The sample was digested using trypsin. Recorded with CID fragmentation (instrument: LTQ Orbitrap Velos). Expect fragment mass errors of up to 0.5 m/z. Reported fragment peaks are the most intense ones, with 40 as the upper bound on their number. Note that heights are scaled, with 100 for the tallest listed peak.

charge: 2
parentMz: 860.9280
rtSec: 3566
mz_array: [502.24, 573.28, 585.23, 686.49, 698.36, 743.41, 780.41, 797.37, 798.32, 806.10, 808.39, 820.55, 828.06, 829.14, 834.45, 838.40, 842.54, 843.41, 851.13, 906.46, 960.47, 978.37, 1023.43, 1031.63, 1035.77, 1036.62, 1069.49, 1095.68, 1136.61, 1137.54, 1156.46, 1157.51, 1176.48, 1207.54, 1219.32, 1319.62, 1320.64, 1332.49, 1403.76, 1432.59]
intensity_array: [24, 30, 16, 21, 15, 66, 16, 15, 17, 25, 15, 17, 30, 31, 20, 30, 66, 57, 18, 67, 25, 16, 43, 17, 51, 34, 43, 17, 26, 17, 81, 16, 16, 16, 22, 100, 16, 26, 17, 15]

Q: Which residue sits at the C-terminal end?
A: The residue is lysine (K).

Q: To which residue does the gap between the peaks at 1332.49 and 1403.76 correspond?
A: Peak-to-peak difference 71.27; matches alanine (A), residue mass 71.04.

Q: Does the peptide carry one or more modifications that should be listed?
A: No, none to report.

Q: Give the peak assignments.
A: 502.24 y5, 573.28 y6, 686.49 y7, 743.41 y8, 797.37 b7-H2O, 798.32 b7-NH3, 906.46 y9, 978.37 b8, 1069.49 y10, 1156.46 y11, 1157.51 y11+i, 1319.62 y12, 1320.64 y12+i, 1332.49 b12, 1403.76 b13, 1432.59 y13 or a14

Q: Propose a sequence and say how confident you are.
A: NSSIYSYYGLALAGNK, probability 0.99

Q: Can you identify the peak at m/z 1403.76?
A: m/z 1403.76, ion b13, the first 13 residues (NSSIYSYYGLALA), charge 1+.

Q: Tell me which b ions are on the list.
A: b8, b12 and b13.

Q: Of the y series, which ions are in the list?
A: y5, y6, y7, y8, y9, y10, y11 and y12.

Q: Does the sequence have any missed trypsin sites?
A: No.